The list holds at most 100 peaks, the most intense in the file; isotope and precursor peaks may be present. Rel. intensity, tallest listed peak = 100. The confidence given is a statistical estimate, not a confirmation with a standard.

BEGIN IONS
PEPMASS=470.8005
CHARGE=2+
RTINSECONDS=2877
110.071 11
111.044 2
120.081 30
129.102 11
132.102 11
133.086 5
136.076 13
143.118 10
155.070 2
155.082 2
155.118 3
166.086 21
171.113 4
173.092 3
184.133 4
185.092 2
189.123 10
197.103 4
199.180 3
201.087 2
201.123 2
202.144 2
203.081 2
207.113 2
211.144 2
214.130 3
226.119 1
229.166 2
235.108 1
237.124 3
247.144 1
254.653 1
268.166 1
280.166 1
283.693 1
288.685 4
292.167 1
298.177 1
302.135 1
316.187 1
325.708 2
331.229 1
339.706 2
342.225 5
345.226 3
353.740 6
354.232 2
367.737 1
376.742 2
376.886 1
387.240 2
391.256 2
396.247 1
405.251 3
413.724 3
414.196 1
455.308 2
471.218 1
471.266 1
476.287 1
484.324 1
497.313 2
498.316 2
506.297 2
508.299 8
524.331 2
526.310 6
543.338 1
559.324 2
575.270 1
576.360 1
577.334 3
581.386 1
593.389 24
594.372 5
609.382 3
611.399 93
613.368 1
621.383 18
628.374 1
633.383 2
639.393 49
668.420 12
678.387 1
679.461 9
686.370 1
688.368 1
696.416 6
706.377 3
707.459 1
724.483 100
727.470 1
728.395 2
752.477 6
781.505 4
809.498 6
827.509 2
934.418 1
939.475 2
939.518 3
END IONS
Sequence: GRKPSLIGL, probability 99%
Mods: none
Monoisotopic mass: 939.5866 Da
Precursor mass error: -0.1 ppm
Explained intensity: 55%
Bonds covered: 6 of 8
Source protein: Phosphatidylinositol 3,4,5-trisphosphate-dependent Rac exchanger 1 protein (PREX1, Q8TCU6)
Residues: 997-1005
Species: Homo sapiens
Observed mass: 939.586 Da
What each peak is:
- y1, 132.102
- y2-H2O, 171.113
- y2, 189.123
- b2-NH3, 197.103
- b2, 214.130
- b5-H2O++, 254.653
- internal-PSL-H2O, 280.166
- internal-PSL, 298.177
- b3, 342.225
- b7-H2O++, 367.737
- b7++, 376.742
- b8-H2O++, 396.247
- b8++, 405.251
- a5, 498.316
- b5-H2O, 508.299
- b5, 526.310
- a6, 611.399
- b6-H2O, 621.383
- b6, 639.393
- a7, 724.483
- y7, 727.470
- b7, 752.477
- a8, 781.505
- b8, 809.498

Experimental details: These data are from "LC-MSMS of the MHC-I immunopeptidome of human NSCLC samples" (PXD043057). The sample was taken from Homo sapiens. Sample conditions: material: lung tumor tissue; clinical group: non-small cell lung carcinoma; extract: MHC class I immunoprecipitation (W6/32), eluted peptides. The peptides were analyzed without enzymatic digestion. Acquisition instrument: orbitrap.